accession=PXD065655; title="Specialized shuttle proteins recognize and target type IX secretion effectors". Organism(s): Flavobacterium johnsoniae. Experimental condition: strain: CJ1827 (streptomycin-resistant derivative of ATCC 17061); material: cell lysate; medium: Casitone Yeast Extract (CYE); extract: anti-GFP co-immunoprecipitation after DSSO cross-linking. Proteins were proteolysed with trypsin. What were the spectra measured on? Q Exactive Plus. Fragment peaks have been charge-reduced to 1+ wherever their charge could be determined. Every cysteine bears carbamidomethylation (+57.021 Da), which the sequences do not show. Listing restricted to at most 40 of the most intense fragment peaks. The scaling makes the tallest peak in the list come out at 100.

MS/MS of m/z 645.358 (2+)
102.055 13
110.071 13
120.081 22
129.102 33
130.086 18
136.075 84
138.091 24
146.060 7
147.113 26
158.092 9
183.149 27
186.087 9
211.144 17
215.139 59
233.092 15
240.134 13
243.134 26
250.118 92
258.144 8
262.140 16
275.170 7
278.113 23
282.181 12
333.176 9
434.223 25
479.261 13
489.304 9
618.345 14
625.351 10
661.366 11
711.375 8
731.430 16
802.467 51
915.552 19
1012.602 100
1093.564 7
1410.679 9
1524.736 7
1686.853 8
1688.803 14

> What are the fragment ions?
102.055 [imm E], 129.102 [y1-H2O], 130.086 [y1-NH3], 136.075 [imm Y], 147.113 [y1], 183.149 [internal-PL-CO], 211.144 [internal-PL], 215.139 [internal-TI], 243.134 [internal-IE], 250.118 [a2], 258.144 [y2-NH3], 275.170 [y2], 278.113 [b2], 282.181 [internal-PLA], 489.304 [y4], 618.345 [y5], 625.351 [internal-PLAIET], 731.430 [y6], 802.467 [y7], 915.552 [y8], 1012.602 [y9]

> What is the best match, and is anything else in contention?
NYPLAIETIQK
Confidence in the match: confident
Other possibilities: n/a

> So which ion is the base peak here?
Ion: y9. m/z: 1012.602. Corresponds to the last 9 residues (PLAIETIQK), charge 1+.

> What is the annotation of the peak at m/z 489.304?
Ion: y4. m/z: 489.304. Corresponds to the last 4 residues (TIQK), charge 1+.

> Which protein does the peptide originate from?
Tetratricopeptide repeat-containing protein (SAMN05444388_101881, A0A1M6PWM6), residues 119 to 129 (other genes whose proteins hold it: 1).